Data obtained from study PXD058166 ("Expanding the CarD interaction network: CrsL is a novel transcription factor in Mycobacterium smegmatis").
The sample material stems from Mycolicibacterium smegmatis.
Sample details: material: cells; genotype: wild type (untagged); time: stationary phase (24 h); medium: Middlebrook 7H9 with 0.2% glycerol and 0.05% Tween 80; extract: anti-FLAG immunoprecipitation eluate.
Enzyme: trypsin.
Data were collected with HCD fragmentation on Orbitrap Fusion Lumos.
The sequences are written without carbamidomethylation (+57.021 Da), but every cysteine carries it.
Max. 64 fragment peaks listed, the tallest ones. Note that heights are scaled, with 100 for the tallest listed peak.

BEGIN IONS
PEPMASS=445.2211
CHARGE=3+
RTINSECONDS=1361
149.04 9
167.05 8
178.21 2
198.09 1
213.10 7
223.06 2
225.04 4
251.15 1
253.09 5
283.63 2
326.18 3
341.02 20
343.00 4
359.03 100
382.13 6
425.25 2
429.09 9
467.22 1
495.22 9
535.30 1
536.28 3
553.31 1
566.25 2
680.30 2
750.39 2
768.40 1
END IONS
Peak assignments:
- 213.10: y2
- 326.18: y3
- 425.25: y4
- 553.31: y5
- 768.40: y8
- 253.09: b2
- 382.13: b3
- 495.22: b4
- 566.25: b5
- 283.63: b5²⁺
- 680.30: b7
- 536.28: y5-NH3
- 750.39: y8-H2O
- 467.22: a4
Proposed sequence: HDELAGGTQVLHG
Estimated confidence: 99%
PTMs: none
Theoretical neutral mass: 1332.6422 Da
Mass error: -0.6 ppm
Share of listed intensity explained: 22%
Backbone bonds with an ion: 9 of 12
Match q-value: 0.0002
From protein: RDD domain containing protein (MSMEI_3171, I7GAU2)
Precursor neutral mass: 1332.641 Da